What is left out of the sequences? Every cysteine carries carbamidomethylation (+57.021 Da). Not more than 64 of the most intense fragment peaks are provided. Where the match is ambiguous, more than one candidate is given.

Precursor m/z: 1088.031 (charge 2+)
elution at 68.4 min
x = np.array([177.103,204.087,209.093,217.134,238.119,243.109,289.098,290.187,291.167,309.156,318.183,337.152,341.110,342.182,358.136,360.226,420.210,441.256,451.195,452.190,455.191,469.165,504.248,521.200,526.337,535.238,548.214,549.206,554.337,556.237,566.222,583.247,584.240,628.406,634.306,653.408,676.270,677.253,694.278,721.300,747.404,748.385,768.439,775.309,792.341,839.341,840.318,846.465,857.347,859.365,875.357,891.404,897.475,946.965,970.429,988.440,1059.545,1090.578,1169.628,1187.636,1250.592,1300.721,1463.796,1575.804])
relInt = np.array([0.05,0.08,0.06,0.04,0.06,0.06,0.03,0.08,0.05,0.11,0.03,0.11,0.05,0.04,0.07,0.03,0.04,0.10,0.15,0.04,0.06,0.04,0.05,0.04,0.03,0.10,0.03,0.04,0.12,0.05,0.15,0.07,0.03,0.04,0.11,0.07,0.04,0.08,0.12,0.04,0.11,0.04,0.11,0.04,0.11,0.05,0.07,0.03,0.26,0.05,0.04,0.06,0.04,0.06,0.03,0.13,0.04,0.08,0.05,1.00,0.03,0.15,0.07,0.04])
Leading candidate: EPGANDQYLPPFVIVDESGK
Est. probability: 99%
Runners-up: none in contention
Calculated mass: 2174.0532 Da | Share of listed intensity explained: 62% | Bonds covered: 9 of 19 | Stretches of unproven order: E1-Q7, P11-F12, V13-I14, S18-K20
Peaks accounted for: 291.17 = y3, 420.21 = y4, 535.24 = y5, 634.31 = y6, 846.47 = y8, 1090.58 = y10, 1187.64 = y11, 1300.72 = y12, 1463.80 = y13, 875.36 = b8, 988.44 = b9, 1169.63 = y11-18, 209.09 = b2-18, 337.15 = b4-18, 451.20 = b5-18, 566.22 = b6-18, 694.28 = b7-18, 857.35 = b8-18, 970.43 = b9-18, 243.11 = int(GAN), 342.18 = int(PPF), 358.14 = int(NDQ), 455.19 = int(PGAND), 521.20 = int(NDQY), 554.34 = int(PPFVI), 583.25 = int(PGANDQ), 653.41 = int(PPFVIV)

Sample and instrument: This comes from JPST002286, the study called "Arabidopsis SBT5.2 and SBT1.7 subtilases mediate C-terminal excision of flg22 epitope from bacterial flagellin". Sample conditions: organism: Arabidopsis thaliana; strain: Columbia; material: submerged culture medium; genotype: wild type; medium: B5 liquid medium with 1% sucrose; extract: Lys-C/trypsin digest. Enzyme used for proteolysis: trypsin. Mass spectrometer Q Exactive, fragmentation HCD.